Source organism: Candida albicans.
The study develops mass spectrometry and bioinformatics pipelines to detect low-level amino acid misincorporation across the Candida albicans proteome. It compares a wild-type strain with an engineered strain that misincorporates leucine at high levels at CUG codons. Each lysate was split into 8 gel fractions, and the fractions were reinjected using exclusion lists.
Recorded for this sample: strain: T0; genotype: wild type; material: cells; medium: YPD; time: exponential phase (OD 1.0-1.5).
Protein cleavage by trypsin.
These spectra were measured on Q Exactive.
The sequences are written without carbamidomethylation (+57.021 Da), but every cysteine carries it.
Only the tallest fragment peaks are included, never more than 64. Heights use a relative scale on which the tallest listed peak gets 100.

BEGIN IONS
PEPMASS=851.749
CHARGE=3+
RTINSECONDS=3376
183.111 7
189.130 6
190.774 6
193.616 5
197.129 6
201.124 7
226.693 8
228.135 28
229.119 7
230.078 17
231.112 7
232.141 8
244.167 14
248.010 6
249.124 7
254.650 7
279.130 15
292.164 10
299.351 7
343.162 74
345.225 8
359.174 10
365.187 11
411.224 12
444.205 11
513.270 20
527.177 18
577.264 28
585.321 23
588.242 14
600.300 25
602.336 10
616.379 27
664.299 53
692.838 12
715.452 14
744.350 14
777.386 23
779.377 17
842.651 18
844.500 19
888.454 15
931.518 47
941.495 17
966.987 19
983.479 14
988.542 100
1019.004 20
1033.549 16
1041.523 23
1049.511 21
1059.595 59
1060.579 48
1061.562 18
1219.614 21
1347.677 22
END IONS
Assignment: INDITDLEEYKSQVQISPDM(+15.99)AK
ID confidence: high
Matched intensity: 30%
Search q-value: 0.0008
Source protein: Serine hydrolase (CAALFM_C307700WA, Q5ADX4)
Protein positions: 165-186
Measured neutral mass: 2552.225 Da
Explained peaks: {"365.187": "y3", "577.264": "y5", "664.299": "y6", "777.386": "y7", "1219.614": "y11", "1347.677": "y12", "1049.511": "y18 2+", "228.135": "b2", "343.162": "b3", "201.124": "y2-NH3", "513.270": "y5-CH4SO", "600.300": "y6-CH4SO"}